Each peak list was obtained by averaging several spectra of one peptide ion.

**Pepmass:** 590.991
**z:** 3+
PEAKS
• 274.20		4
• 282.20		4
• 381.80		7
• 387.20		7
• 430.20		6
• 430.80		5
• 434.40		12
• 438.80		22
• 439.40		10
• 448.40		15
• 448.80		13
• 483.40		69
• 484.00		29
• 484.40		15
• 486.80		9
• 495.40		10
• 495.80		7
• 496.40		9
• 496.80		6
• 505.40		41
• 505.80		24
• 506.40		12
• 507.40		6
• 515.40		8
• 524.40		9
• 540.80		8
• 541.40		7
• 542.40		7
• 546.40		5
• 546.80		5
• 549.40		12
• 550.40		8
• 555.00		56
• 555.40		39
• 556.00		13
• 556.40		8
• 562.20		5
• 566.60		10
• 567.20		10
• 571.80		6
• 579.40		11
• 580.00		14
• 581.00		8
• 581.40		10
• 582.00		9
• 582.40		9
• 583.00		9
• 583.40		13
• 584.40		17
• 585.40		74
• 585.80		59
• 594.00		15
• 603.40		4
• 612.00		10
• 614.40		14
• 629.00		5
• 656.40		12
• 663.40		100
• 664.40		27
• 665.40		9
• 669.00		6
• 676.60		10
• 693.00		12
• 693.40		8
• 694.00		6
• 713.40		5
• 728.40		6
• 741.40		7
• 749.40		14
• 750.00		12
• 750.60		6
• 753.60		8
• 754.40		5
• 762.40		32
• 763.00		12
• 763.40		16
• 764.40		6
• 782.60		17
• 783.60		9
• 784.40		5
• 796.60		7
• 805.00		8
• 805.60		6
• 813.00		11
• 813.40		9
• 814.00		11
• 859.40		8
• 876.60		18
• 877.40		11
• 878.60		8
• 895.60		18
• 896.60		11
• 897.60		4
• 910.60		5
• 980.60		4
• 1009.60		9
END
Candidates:
1. SGELKVPAINVNDSVTK [99%]
Calculated mass: 1769.9523 Da; Cleavages seen: 11 of 16; Residues the ladder does not order: S1-E3, P7-A8, S14-T16
Assignments: 434.40: y4, 549.40: y5 +D, 663.40: y6 +N, 762.40: y7 +V, 381.80: y7²⁺, 876.60: y8 +N, 438.80: y8²⁺, 495.40: y9²⁺ +I, 579.40: y11²⁺ +PA, 629.00: y12²⁺ +V, 693.00: y13²⁺ +K, 749.40: y14²⁺ +L, 274.20: b3 +SGE, 387.20: b4 +L, 515.40: b5 +K, 614.40: b6 +V, 782.60: b8 +PA, 895.60: b9 +I, 448.40: b9²⁺, 1009.60: b10 +N, 505.40: b10²⁺, 555.00: b11²⁺ +V, 612.00: b12²⁺ +N, 813.00: b16²⁺, 753.60: b15-H2O²⁺, 585.40: parent-H2O³⁺, 664.40: y6 iso1, 783.60: b8 iso1, 877.40: y8 iso1, 896.60: b9 iso1

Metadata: The sample comes from Danio rerio. How were the ions fragmented? By CID. Fragment tolerance: 0.5 m/z.